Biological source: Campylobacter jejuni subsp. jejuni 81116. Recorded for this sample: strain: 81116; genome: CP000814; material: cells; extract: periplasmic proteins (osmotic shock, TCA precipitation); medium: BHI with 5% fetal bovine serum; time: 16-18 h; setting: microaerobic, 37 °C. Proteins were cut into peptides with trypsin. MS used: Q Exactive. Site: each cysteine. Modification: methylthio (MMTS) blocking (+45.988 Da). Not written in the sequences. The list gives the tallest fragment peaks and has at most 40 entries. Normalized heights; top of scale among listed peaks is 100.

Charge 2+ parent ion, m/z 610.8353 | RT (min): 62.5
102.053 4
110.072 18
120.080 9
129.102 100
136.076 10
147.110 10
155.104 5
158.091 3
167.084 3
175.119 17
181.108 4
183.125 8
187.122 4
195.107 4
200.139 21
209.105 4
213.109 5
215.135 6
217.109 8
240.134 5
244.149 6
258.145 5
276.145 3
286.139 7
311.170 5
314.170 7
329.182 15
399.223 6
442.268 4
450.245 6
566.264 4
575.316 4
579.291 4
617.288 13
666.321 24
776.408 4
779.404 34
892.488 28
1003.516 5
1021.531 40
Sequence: AKEILSEFQR
Probability correct: 99%
Precursor mass error: -0.0 ppm
Intensity explained: 48%
Bond coverage: 8 of 9
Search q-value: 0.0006
Stretches of unproven order: F8-Q9
Matched peaks: 175.119 -> y1, 450.245 -> y3, 579.291 -> y4, 666.321 -> y5, 779.404 -> y6, 892.488 -> y7, 1021.531 -> y8, 575.316 -> y9^2+, 200.139 -> b2, 329.182 -> b3, 442.268 -> b4, 158.091 -> y1-NH3, 1003.516 -> y8-H2O, 311.170 -> b3-H2O, 240.134 -> KE-H2O internal, 258.145 -> KE internal, 120.080 -> immonium F